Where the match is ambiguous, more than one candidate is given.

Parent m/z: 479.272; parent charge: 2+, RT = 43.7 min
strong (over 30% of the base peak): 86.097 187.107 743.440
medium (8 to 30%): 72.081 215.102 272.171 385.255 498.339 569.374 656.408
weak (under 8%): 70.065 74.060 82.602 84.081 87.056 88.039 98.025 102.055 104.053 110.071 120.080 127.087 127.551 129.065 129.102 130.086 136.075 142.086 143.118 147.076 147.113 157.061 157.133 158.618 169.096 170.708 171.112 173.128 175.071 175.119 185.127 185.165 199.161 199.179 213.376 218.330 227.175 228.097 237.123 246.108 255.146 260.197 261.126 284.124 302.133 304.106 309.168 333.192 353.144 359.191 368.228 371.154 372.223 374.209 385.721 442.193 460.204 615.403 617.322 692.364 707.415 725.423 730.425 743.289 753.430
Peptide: DVSSAIIPR - 99%
Theoretical neutral mass: 956.5291 Da
Intensity explained: 78%
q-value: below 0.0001
Precursor neutral mass: 956.529 Da
Stretches of unproven order: D1-V2
Identified fragments: 70.065 Imm-P, 72.081 Imm-V, 86.097 Imm-L/I, 88.039 a1+, 147.076 int. SS-CO, 157.061 int. SS-H2O, 157.133 int. AI-CO, 175.071 int. SS, 175.119 y1+, 185.127 int. AI, 187.107 a2+, 199.179 int. II-CO, 215.102 b2+, 227.175 int. II, 228.097 int. SSA-H2O, 246.108 int. SSA, 255.146 y2-NH3+, 272.171 y2+, 284.124 b3-H2O+, 302.133 b3+, 359.191 int. SSAI, 368.228 y3-NH3+, 371.154 b4-H2O+, 372.223 y7++, 385.255 y3+, 442.193 b5-H2O+, 460.204 b5+, 498.339 y4+, 569.374 y5+, 656.408 y6+, 725.423 y7-H2O+, 743.440 y7+

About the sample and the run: Source species: Maribacter sp. MAR_2009_72. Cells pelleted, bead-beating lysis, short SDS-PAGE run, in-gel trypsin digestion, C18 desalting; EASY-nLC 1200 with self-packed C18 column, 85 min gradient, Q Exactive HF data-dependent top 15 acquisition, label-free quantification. Sample conditions: strain: MAR_2009_72 (DSM 29384); material: cells; medium: HaHa_100V with 0.3 g/L casamino acids; treatment: galactose; dose: 2 g/L; time: harvest at OD600 0.25. Proteins were cut into peptides with trypsin. The spectra come from Q Exactive HF, and fragmentation was by HCD.